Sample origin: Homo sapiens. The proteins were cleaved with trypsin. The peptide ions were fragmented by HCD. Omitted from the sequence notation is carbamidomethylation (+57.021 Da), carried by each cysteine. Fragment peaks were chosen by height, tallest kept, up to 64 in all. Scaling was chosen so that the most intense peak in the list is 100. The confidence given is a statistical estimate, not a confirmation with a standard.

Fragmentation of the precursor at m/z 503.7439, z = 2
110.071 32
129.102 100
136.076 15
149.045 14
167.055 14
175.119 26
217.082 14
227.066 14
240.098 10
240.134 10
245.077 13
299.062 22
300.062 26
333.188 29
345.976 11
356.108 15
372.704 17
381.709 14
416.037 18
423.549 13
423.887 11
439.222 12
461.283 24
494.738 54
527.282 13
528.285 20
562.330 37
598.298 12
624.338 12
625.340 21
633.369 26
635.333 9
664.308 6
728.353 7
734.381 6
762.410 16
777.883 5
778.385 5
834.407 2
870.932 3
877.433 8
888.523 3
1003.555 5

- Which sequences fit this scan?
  {"EDEATKGTR": "99%"}

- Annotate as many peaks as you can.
  y(1) 175.12, a(2) 217.08, b(2)-H2O 227.07, b(2) 245.08, y(3) 333.19, b(3)-H2O 356.11, y(7)-H2O 2+ 372.70, y(7) 2+ 381.71, y(8) 2+ 439.22, y(4) 461.28, parent-H2O 2+ 494.74, y(5) 562.33, y(6) 633.37, y(7) 762.41, y(8) 877.43

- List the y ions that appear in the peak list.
  y1, y3, y4, y5, y6, y7 and y8.

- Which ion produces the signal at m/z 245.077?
  Assignment for m/z 245.077: b(2), i.e. the first 2 residues (ED), charge 1+.